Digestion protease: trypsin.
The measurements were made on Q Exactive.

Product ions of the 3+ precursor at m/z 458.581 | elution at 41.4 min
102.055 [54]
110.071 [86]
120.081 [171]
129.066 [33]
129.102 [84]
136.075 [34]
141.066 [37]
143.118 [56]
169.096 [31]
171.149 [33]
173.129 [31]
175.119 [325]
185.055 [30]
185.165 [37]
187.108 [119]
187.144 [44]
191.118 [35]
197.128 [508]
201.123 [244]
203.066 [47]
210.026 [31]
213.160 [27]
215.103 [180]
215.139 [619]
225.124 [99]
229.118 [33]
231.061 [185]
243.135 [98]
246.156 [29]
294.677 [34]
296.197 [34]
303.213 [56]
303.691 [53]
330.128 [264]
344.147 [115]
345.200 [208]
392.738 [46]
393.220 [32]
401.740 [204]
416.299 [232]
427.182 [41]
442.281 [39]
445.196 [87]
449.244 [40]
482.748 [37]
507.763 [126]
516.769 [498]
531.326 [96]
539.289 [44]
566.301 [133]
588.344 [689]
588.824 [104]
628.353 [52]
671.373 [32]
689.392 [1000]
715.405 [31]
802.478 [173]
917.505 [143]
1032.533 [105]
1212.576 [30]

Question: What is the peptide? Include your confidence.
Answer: ELVDDLTGDLKR
Match confidence: 99%

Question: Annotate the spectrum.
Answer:
102.055	a_1+
175.119	y_1+
185.165	int. LV-CO
187.108	int. VD-CO
201.123	int. DL-CO
203.066	int. DD-CO
213.160	int. LV
215.103	int. VD
215.139	a_2+
225.124	b_2-H2O+
229.118	int. DL
231.061	int. DD
243.135	b_2+
294.677	y_5++
303.213	y_2+
330.128	int. VDD
344.147	int. DDL
345.200	y_6++
392.738	y_7-H2O++
401.740	y_7++
416.299	y_3+
507.763	y_9-H2O++
516.769	y_9++
531.326	y_4+
566.301	y_10++
588.344	y_5+
689.392	y_6+
802.478	y_7+
917.505	y_8+
1032.533	y_9+

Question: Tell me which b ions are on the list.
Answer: b2.

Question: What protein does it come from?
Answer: Maltokinase (RAM_13200, A0A9R0U831), residues 6 to 17.

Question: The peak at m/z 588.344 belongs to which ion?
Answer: For m/z 588.344, the assignment is y_5+: the last 5 residues (GDLKR), charge 1+.